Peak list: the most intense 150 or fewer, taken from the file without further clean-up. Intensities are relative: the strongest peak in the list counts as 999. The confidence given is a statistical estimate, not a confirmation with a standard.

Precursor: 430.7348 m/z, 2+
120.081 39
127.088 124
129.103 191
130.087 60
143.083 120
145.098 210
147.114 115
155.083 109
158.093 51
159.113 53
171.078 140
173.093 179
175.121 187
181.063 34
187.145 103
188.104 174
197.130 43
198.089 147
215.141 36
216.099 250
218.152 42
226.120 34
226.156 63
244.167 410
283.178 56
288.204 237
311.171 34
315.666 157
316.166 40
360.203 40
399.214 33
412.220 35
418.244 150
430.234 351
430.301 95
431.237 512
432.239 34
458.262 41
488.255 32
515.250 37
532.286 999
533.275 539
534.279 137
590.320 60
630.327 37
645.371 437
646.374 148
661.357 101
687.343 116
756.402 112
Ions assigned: {"175.121": "y1 +R", "360.203": "y3 +QG", "532.286": "y5 +TA", "645.371": "y6 +I", "216.099": "b2 +NT", "158.093": "y1-17", "198.089": "b2-18", "311.171": "b3-18", "412.220": "b4-18", "188.104": "a2", "646.374": "y6 M+1"}
Match: NTITAQGR, 0.95
PTMs: none | Matched intensity: 33% | Cleavages seen: 4 of 7 | Order not shown by the fragments: N1-T2, T4-A5, Q6-G7

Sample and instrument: Taxon: Arabidopsis thaliana. Soluble proteins from ground 6 DAS seedlings in HEPES buffer, short SDS-PAGE, in-gel trypsin digestion; nanoLC on a 40 cm C18 column, 60 min gradient, Q Exactive HF DDA (top 30). Sample details: strain: Col-0; genotype: wild type; material: seedlings (cotyledons); treatment: lincomycin; time: 6 days after sowing; extract: soluble protein fraction. Proteolysis was carried out with trypsin.